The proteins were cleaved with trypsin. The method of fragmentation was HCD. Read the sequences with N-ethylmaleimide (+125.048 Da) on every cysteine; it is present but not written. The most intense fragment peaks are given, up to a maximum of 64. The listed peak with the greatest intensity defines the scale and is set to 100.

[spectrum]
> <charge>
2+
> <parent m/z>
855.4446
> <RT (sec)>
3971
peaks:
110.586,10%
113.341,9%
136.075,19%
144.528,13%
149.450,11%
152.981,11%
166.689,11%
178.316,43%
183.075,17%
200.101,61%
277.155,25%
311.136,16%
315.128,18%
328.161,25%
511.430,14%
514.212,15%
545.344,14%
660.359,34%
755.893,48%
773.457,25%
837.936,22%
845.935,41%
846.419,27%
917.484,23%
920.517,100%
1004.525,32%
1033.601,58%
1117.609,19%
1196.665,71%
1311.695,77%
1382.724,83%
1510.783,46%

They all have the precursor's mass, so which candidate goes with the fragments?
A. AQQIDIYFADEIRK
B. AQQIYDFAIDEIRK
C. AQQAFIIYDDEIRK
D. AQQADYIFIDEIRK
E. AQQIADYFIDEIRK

Option D. A count of matched b and y ions gives 7 for A, 8 for B, 8 for C, 12 for D and 9 for E.

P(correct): 0.99
Peak assignments: 136.08 [imm(Y)], 183.08 [b(2)-NH3], 200.10 [b(2)], 277.16 [int YI], 311.14 [b(3)-NH3], 315.13 [int QAD], 328.16 [b(3)], 545.34 [y(4)], 660.36 [y(5)], 755.89 [y(12)^2], 773.46 [y(6)], 920.52 [y(7)], 1033.60 [y(8)], 1196.67 [y(9)], 1311.70 [y(10)], 1382.72 [y(11)], 1510.78 [y(12)]